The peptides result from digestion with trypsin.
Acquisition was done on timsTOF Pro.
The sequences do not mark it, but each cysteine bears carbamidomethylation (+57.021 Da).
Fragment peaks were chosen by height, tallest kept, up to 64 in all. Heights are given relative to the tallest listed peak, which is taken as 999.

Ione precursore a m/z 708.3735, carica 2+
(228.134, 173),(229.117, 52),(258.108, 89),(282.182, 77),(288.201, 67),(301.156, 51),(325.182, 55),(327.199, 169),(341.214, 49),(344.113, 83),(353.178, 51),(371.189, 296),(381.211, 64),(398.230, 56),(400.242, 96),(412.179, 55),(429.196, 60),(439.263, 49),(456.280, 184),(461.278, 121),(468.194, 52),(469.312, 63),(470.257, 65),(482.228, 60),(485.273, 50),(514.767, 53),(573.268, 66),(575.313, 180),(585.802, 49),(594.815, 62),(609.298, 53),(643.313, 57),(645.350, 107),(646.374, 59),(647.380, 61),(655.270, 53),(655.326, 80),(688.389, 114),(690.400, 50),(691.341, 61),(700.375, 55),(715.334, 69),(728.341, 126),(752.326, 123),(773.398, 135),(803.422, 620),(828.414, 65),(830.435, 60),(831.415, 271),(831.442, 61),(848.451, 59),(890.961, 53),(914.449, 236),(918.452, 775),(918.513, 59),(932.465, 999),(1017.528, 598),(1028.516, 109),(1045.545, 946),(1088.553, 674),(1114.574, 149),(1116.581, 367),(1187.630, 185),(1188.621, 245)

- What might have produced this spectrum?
  LDAALEDLNNSLK [0.99]

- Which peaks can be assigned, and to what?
  575.313: y5; 688.389: y6; 803.422: y7; 932.465: y8; 1045.545: y9; 1116.581: y10; 1187.630: y11; 229.117: b2; 371.189: b4; 728.341: b7; 914.449: y8-H2O; 1028.516: y9-NH3; 514.767: y9-NH3^2; 585.802: y11-NH3^2; 643.313: y12-NH3^2; 353.178: b4-H2O; 228.134: internal LN; 258.108: internal DAA; 429.196: internal ALED

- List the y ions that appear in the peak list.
  y5, y6, y7, y8, y9, y10 and y11.

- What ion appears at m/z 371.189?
  Identity of m/z 371.189: b4 - the first 4 residues (LDAA), charge 1+.

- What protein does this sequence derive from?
  glutathione transferase (gstt1b, A0A8C9X3K3, Sander lucioperca), residues 133 to 145.